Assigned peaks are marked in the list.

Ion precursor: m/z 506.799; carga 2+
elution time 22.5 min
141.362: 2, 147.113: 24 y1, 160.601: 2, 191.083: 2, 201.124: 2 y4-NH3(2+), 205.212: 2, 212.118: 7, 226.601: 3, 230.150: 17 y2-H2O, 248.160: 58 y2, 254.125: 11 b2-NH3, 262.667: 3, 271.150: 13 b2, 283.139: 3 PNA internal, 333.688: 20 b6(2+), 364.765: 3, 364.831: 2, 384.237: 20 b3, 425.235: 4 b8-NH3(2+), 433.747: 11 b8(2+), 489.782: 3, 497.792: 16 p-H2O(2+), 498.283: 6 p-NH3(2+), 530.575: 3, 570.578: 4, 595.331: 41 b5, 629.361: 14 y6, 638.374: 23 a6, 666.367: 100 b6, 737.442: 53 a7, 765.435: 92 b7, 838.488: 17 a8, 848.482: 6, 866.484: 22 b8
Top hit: NRIPNAVTK (confident, 99%)
Modifications: none | Chemical formula: C43H77N15O13 | Theoretical neutral mass: 1011.5825 Da | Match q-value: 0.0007 | Residues the ladder does not order: N1-R2, P4-N5

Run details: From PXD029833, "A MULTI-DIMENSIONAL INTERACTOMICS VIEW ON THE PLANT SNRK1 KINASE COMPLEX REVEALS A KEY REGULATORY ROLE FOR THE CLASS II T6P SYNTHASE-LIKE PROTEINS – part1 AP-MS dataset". The sample was prepared from Arabidopsis thaliana. The proteins were cleaved with trypsin.